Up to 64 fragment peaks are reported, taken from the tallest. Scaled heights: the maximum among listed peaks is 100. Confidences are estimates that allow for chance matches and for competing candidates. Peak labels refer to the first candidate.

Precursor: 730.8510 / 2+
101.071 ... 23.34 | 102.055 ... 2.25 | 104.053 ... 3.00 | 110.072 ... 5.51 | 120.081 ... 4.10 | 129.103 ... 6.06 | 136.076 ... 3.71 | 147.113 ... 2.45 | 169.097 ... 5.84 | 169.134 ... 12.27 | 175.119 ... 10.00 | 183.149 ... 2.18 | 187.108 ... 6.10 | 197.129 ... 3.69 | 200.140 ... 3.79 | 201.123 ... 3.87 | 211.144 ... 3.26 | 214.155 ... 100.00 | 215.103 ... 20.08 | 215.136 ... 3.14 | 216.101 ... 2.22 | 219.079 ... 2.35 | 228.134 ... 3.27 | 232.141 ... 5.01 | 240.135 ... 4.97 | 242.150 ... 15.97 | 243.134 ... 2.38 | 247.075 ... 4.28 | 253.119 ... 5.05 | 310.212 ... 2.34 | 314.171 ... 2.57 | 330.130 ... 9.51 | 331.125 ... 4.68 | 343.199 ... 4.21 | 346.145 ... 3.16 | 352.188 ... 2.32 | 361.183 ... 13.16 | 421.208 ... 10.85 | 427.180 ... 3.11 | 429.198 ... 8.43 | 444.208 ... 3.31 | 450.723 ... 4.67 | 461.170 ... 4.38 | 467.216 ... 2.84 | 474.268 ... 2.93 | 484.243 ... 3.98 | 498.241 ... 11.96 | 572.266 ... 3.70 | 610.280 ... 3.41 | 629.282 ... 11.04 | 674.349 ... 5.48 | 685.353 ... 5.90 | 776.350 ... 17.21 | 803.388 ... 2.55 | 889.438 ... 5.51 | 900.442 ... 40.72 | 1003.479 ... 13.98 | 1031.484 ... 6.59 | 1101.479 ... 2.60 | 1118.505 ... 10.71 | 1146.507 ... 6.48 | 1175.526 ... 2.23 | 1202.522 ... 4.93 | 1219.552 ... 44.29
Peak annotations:
y1 +R	175.119
y3 +GE	361.183
y4 +H	498.241
y5 +M	629.282
y6 +F	776.350
y7 +L	889.438
y8 +N	1003.479
y9 +D	1118.505
y10 +T	1219.552
y10(2+)	610.280
b2 +(cam)-AI	242.150
b3 +T	343.199
b5 +DN	572.266
b6 +L	685.353
y9-NH3	1101.479
y10-NH3	1202.522
a1	101.071
a2	214.155
int. NL-CO	200.140
int. NL	228.134
int. TDN	331.125
int. ITDN	444.208
imm(E)	102.055
imm(M)	104.053
imm(H)	110.072
imm(F)	120.081
Proposed peptide: (cam)-AITDNLFMHGER
Chance of being right: 0.60
Also possible: anything else - 0.40
Measured neutral mass: 1459.687 Da

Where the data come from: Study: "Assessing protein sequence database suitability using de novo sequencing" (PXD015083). Sample conditions: organism: Leucoraja erinacea (little skate); material: ampullae of Lorenzini hydrogel; extract: tryptic digest, MCX solid phase extraction. The digesting enzyme was trypsin. Fragmentation technique: HCD.